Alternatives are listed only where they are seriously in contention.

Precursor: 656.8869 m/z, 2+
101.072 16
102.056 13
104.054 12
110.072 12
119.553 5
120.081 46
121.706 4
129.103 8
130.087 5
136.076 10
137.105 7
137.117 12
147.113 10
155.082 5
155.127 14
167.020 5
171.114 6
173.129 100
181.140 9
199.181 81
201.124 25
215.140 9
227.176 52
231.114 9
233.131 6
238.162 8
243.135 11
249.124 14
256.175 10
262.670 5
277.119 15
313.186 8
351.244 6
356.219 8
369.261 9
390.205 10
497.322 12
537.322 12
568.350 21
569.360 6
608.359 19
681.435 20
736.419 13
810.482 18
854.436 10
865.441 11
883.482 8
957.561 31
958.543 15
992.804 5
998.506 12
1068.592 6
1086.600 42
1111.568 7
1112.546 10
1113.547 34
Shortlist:
#1 LLEFELAQLTK(+8.01) (confident)
Modifications: a heavy SILAC label on K11; Formula: C55[13C]6H101N11[15N]2O18; Monoisotopic mass: 1311.7530 Da; Precursor error: +4.8 ppm; Bonds covered: 9 of 10; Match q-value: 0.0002; Taxon: Homo sapiens; Measured neutral mass: 1311.759 Da
Fragment annotation:
y(1) +K(+8.01): 155.127
y(2) +T: 256.175
y(3) +L: 369.261
y(4) +Q: 497.322
y(5) +A: 568.350
y(6) +L: 681.435
y(7) +E: 810.482
y(8) +F: 957.561
y(9) +E: 1086.600
b(2) +LL: 227.176
b(3) +E: 356.219
y(1)-18: 137.117
y(2)-18: 238.162
y(3)-18: 351.244
y(9)-18: 1068.592
a(2): 199.181
LT internal: 215.140
LE internal: 243.135
EF-28 internal: 249.124
EF internal: 277.119
LAQ internal: 313.186
LEF internal: 390.205
Imm-Q: 101.072
Imm-E: 102.056
Imm-F: 120.081

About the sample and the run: This sample is of Homo sapiens origin. Sample details: strain: SNU-16; material: cells; health: stomach cancer; fraction: fraction 6. Protein cleavage by trypsin. The peptide ions were fragmented by HCD; the mass spectrometer was Q Exactive.